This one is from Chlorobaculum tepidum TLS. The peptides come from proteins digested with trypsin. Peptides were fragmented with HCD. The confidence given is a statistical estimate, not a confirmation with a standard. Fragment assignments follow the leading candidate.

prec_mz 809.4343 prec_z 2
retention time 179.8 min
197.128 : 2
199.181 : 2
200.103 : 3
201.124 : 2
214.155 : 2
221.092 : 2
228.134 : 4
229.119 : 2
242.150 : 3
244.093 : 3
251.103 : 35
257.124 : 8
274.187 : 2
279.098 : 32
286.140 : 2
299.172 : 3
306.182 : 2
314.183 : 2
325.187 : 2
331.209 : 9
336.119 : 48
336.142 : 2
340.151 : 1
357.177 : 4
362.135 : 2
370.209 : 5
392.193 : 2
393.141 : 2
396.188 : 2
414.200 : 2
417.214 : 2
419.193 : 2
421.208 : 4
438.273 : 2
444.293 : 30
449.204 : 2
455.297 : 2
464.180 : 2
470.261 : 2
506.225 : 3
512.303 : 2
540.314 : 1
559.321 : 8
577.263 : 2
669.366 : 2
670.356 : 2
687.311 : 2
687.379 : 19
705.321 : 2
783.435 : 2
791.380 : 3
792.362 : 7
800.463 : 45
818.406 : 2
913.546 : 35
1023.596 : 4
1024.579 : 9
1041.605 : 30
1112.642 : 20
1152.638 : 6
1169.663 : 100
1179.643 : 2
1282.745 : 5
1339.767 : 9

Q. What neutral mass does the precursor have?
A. Neutral mass = 2 × (m/z − 1.00728) = 1616.854 Da.

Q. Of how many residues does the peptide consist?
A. Length: 15 residues.

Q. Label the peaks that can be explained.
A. y2 = 274.187; y3 = 331.209; y4 = 444.293; y5 = 559.321; y6 = 687.379; y7 = 800.463; y8 = 913.546; y9 = 1041.605; y10 = 1112.642; y11 = 1169.663; y12 = 1282.745; y13 = 1339.767; b2 = 279.098; b3 = 336.119; b4 = 449.204; b5 = 506.225; b6 = 577.263; b7 = 705.321; b8 = 818.406; y3-NH3 = 314.183; y6-H2O = 669.366; y6-NH3 = 670.356; y7-NH3 = 783.435; y9-H2O = 1023.596; y9-NH3 = 1024.579; y9-H2O++ = 512.303; y11-NH3 = 1152.638; b7-H2O = 687.311; a2 = 251.103; a4 = 421.208; internal AQ = 200.103; internal DL-CO = 201.124; internal QI-CO = 214.155; internal YG = 221.092; internal GIG = 228.134; internal DL = 229.119; internal QI = 242.150; internal QD = 244.093; internal GAQ = 257.124; internal DLG = 286.140; internal GIGA = 299.172; internal LQD = 357.177; internal IGAQ = 370.209; internal QDLG = 414.200; internal ILQD = 470.261

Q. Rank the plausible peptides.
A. DYGIGAQILQDLGVR (high)

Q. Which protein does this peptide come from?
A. Riboflavin biosynthesis protein RibBA (ribBA, Q8KC35), residues 337 to 351.